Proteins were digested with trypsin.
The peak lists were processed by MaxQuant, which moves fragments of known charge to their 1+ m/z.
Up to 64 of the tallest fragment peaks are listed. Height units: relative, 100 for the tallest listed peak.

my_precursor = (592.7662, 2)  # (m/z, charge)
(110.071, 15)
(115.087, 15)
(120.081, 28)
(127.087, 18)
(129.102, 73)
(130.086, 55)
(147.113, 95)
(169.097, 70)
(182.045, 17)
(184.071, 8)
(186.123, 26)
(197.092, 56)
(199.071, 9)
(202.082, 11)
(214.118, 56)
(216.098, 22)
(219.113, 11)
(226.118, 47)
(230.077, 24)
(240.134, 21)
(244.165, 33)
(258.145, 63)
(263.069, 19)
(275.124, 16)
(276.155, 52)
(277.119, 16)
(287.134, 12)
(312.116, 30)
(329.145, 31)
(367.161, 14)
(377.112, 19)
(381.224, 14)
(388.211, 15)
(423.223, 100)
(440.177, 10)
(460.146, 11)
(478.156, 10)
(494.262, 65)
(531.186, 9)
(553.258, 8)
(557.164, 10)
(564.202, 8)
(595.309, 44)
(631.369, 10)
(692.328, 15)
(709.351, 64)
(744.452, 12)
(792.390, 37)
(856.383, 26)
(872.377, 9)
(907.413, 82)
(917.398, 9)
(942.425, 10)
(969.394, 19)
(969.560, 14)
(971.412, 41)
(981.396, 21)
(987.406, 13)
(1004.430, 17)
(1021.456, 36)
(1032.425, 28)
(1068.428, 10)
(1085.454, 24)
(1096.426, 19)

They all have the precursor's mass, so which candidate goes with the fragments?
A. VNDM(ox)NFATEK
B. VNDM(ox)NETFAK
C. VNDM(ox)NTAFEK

Selected: C, VNDM(ox)NTAFEK. Matched b and y ions by option: 9 for A, 8 for B and 11 for C.

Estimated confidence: very high
Ions assigned: 147.11: y1, 276.16: y2, 423.22: y3, 494.26: y4, 595.31: y5, 709.35: y6, 856.38: y7, 971.41: y8, 1085.45: y9, 214.12: b2, 329.15: b3, 129.10: y1-H2O, 130.09: y1-NH3, 258.15: y2-H2O, 692.33: y6-NH3, 792.39: y7-CH4SO, 907.41: y8-CH4SO, 1021.46: y9-CH4SO, 1068.43: y9-NH3, 197.09: b2-NH3, 312.12: b3-NH3, 186.12: a2, 202.08: internal ND-CO, 216.10: internal NT, 219.11: internal AF, 230.08: internal ND, 263.07: internal DM(ox), 277.12: internal FE, 287.13: internal NTA, 377.11: internal NDM(ox), 478.16: internal DM(ox)NT, 120.08: imm(F)